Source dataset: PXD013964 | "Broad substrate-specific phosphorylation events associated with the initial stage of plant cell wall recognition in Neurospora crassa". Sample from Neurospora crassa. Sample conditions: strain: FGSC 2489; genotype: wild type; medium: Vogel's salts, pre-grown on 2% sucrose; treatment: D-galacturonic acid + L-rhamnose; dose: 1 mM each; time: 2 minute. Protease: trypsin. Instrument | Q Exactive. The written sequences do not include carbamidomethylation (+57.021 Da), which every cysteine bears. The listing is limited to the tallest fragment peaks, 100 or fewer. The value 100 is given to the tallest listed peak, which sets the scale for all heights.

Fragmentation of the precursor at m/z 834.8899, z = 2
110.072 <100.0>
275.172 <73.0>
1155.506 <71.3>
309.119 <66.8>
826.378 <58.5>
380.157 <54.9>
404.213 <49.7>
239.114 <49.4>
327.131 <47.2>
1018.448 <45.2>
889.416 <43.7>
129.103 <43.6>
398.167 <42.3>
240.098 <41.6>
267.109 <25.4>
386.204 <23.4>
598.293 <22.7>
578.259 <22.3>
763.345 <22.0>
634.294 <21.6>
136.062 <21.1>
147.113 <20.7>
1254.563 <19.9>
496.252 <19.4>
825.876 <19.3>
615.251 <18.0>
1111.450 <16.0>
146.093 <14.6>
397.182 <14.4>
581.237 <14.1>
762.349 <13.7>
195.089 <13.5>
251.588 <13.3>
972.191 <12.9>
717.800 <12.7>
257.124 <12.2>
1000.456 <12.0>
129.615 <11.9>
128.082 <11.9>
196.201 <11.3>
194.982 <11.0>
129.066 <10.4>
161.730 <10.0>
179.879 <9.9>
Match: QQSAVHEYQGHEGAK
Match confidence: 0.99
Formula: C70H105N23O25 | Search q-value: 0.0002 | Organism: Neurospora crassa
What each peak is: {"110.072": "H immonium", "129.066": "GA internal", "129.103": "y1-H2O", "147.113": "y1", "195.089": "GH internal", "239.114": "b2-H2O", "240.098": "b2-NH3", "257.124": "b2", "267.109": "HE internal", "275.172": "y3", "327.131": "b3-NH3", "386.204": "y4-H2O", "397.182": "b4-H2O", "398.167": "b4-NH3", "404.213": "y4", "496.252": "b5-H2O", "578.259": "y10^2", "598.293": "y6", "634.294": "b6-NH3", "717.800": "b13-NH3^2", "762.349": "b7-H2O", "763.345": "b7-NH3", "825.876": "precursor-H2O^2", "826.378": "precursor-NH3^2", "889.416": "y8", "1000.456": "y9-H2O", "1018.448": "y9", "1155.506": "y10", "1254.563": "y11"}